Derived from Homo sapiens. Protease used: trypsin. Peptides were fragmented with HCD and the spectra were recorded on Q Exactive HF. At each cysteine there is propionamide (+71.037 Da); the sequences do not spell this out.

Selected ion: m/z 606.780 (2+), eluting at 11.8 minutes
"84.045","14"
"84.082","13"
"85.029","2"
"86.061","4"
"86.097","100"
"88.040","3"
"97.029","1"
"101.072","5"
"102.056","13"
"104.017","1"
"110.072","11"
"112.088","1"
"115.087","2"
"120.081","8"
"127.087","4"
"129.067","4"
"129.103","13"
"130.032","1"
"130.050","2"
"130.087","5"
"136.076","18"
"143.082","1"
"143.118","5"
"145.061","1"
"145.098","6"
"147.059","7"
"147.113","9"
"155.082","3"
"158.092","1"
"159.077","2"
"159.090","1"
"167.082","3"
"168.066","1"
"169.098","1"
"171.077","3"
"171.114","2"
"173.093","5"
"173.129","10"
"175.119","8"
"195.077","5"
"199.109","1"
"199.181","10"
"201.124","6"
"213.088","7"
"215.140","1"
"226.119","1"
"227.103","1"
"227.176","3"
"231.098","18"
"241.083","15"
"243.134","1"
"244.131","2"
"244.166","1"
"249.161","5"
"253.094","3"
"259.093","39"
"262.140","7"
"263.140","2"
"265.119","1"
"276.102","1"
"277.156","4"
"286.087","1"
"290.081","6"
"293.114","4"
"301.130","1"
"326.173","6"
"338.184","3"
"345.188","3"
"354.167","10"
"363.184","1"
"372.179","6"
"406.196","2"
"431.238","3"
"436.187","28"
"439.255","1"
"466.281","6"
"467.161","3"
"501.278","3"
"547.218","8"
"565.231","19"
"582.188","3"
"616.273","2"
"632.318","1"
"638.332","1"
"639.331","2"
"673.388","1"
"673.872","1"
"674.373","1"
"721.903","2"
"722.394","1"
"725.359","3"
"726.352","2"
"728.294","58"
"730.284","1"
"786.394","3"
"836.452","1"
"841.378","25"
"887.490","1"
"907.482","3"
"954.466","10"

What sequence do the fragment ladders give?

The precursor appears at m/z 606.780 with charge 2+; its neutral mass is 1211.545 Da.

Stepping through the y ions from the C-terminus, beginning from water plus a proton (19.018):
y1 147.113: +128.095 = K
y2 262.140: +115.027 = D
y3 436.187: +174.047 = C(+71.04)
y4 565.231: +129.044 = E
y5 728.294: +163.063 = Y
y6 841.378: +113.084 = L/I
y7 954.466: +113.088 = L/I
Delta mass, final y ion to intact peptide (MH+): 258.09 = a mass that would fit E + E

b-ion ladder, read starting at the N-terminus, from a single proton (1.007):
b2 259.093: +258.086 = a mass that would fit E + E
b3 372.179: +113.086 = L/I

The steps fix <258.086>LLYECDK, where a mass stands for residues that they leave open. Read L as L or I.

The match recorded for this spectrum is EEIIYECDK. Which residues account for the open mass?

258.086 = EE (calculated 258.085)
Calculated mass 1211.538 Da; observed 1211.545 Da.

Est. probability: 90%
Explained peaks:
- 86.10: L/I immonium
- 728.29: y_5
- 259.09: b_2
- 436.19: y_3
- 841.38: y_6
- 565.23: y_4
- 231.10: a_2
- 136.08: Y immonium
- 241.08: b_2-H2O
- 84.05: E-H2O immonium
- 102.06: a_1
- 84.08: K-NH3 immonium
- 129.10: y_1-H2O
- 199.18: internal II-CO
- 954.47: y_7
- 354.17: b_3-H2O
- 147.11: y_1
- 547.22: y_4-H2O
- 262.14: y_2
- 372.18: b_3
- 290.08: internal CD
- 130.09: y_1-NH3
- 249.16: internal IY-CO
- 277.16: internal IY
- 293.11: internal YE
- 227.18: internal II
- 467.16: internal YEC
- 582.19: internal YECD
- 88.04: D immonium
- 244.13: y_2-H2O
- 406.20: internal IYE
- 215.14: internal EI-CO
- 265.12: internal YE-CO
- 243.13: internal EI
Probable second peptide in the scan: SLYHDISGDTSGDYRK (3+), giving b_2 201.12, y_3 466.28, b_5 616.27, y_5 638.33, y_6 725.36